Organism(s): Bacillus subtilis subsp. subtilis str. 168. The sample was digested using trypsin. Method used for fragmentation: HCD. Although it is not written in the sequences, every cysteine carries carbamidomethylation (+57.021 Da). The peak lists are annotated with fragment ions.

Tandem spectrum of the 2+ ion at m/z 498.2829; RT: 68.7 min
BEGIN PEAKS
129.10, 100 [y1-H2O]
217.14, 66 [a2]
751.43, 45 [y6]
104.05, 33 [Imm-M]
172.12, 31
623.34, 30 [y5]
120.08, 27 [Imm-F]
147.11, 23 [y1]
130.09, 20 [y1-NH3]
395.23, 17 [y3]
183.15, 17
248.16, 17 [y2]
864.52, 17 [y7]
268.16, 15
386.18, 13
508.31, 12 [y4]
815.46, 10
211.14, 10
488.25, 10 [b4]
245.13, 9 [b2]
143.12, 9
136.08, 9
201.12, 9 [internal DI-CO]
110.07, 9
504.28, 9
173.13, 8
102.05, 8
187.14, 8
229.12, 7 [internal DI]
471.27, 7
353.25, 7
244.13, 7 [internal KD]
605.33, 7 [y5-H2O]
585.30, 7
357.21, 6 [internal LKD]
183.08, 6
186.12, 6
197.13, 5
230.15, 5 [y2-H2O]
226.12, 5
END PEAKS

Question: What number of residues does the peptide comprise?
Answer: A total of 8 residues.

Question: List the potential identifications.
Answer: MLKDIFTK
Assignment confidence: confident, 99%

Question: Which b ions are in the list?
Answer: b2 and b4.

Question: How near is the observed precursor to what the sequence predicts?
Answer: m/z calculated: 498.2833. Resulting error: -0.9 ppm.

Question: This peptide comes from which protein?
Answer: Acetyl-coenzyme A carboxylase carboxyl transferase subunit beta (accD, C0SP93), residues 1 to 8.

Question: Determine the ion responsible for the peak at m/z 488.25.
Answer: m/z 488.25 is b4: the first 4 residues (MLKD), charge 1+.